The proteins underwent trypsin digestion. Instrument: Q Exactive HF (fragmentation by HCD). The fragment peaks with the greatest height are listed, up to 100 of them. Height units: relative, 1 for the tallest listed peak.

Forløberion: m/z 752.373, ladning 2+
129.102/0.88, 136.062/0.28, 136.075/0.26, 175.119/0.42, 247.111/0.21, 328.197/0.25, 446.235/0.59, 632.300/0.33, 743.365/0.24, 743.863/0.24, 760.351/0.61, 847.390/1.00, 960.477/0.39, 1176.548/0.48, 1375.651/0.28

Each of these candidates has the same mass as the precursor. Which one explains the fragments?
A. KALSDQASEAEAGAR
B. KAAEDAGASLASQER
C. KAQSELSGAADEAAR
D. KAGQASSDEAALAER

Answer: C, KAQSELSGAADEAAR. Looking at matched b and y ions, we get 2 for A, 2 for B, 9 for C and 2 for D.

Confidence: almost certain, 99%
Matched peaks: 175.119: y(1), 446.235: y(4), 632.300: y(6), 760.351: y(8), 847.390: y(9), 960.477: y(10), 1176.548: y(12), 1375.651: y(14), 328.197: b(3), 743.365: parent-H2O²⁺, 743.863: parent-NH3²⁺